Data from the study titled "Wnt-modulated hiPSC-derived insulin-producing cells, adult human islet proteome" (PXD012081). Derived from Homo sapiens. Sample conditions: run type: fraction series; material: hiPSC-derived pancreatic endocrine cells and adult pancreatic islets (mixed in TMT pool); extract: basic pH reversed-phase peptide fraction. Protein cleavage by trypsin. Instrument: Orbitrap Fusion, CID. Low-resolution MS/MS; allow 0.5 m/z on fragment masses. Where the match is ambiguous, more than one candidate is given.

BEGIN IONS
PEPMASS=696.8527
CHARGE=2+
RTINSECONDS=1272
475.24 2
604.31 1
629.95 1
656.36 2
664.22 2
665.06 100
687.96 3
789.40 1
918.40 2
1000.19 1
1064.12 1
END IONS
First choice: [TMT6plex]-VAM[Oxidation]LEENGER (prob. 0.90)
Mods: a TMT 6/10/11-plex tag on the N-terminus and oxidation on M3
Elemental formula: C54[13C]4H98N15[15N]O21S
Monoisotopic mass: 1391.6918 Da
Error: -0.7 ppm
Intensity explained: 7%
Bond coverage: 2 of 9
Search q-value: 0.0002
Protein match: NudC domain-containing protein 3 (NUDCD3, Q8IVD9)
Precursor neutral mass: 1391.691 Da
Order not shown by the fragments: V1-E5, N7-R10
Peaks accounted for:
475.24  y(4)+
687.96  precursor-H2O++
789.40  b(5)+
918.40  b(6)+